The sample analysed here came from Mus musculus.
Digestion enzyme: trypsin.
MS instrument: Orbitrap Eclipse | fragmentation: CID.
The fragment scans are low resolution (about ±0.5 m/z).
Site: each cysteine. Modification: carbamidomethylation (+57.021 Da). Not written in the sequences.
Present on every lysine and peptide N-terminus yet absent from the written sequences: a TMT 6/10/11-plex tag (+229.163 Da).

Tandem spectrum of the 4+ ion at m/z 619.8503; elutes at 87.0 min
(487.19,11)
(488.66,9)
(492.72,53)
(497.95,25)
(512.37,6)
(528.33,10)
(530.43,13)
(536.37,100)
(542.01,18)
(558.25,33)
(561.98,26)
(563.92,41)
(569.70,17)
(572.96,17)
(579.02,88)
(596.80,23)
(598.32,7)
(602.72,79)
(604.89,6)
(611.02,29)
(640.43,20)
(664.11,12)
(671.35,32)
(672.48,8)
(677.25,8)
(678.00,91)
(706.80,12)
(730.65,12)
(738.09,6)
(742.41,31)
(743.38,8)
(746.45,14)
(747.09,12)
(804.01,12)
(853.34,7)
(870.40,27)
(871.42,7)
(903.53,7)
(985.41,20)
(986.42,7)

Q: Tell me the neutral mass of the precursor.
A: 2475.372 Da, where the mass equals 4 times (m/z − 1.00728).

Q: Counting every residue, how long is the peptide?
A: The peptide is 21 residues long.

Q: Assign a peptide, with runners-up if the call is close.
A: {"RIVITGDAALDHDQALAQAIR": "firm, 99%"}

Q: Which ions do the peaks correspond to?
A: 487.19: y4, 492.72: b7²⁺, 528.33: b8²⁺, 536.37: b13³⁺, 558.25: y5, 561.98: y10²⁺, 563.92: b9²⁺, 579.02: b14³⁺, 598.32: b3, 602.72: b15³⁺, 640.43: b16³⁺, 664.11: b17³⁺, 671.35: y6, 672.48: y6 isotope, 678.00: b11²⁺, 706.80: b18³⁺, 730.65: b19³⁺, 742.41: y7, 743.38: y7 isotope, 746.45: b12²⁺, 747.09: y14²⁺, 804.01: b13²⁺, 853.34: y8-NH3, 870.40: y8, 871.42: y8 isotope, 903.53: b15²⁺, 985.41: y9, 986.42: y9 isotope